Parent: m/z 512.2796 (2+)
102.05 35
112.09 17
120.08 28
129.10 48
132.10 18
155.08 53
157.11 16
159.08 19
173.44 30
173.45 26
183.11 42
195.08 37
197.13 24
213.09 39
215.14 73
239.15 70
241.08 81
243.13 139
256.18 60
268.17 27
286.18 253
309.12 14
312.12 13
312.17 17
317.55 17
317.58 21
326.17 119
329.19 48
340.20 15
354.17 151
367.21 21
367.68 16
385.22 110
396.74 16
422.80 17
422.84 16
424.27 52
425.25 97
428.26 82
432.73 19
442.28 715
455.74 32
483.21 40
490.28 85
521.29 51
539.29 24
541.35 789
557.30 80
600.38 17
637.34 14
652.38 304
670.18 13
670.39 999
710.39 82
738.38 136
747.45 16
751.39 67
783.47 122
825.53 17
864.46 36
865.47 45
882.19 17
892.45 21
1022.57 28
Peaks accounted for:
imm. E: 102.05
imm. R-NH3: 112.09
y1: 132.10
int. PG: 155.08
a2: 213.09
int. EI-CO: 215.14
b2: 241.08
int. EI: 243.13
int. VR: 256.18
y3-H2O: 268.17
y3: 286.18
a3: 326.17
b3: 354.17
int. EVR-H2O: 367.21
int. EVR: 385.22
y4-H2O: 424.27
y4-NH3: 425.25
y4: 442.28
b4: 483.21
y5: 541.35
y6-H2O: 652.38
y6: 670.39
a6: 710.39
b6: 738.38
y7: 783.47
a8: 864.46
b8: 892.45
Sequence: (pyro)-QEIEVRPGI (confident)
Molecular formula: C45H74N12O15
Calculated monoisotopic mass: 1022.5397 Da
Intensity explained: 80%
Backbone bonds with an ion: 6 of 8
Measured neutral mass: 1022.545 Da

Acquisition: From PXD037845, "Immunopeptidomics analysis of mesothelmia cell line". The sample was obtained from Homo sapiens. Protease digestion: not performed. Measurements were performed with Orbitrap Fusion as the instrument.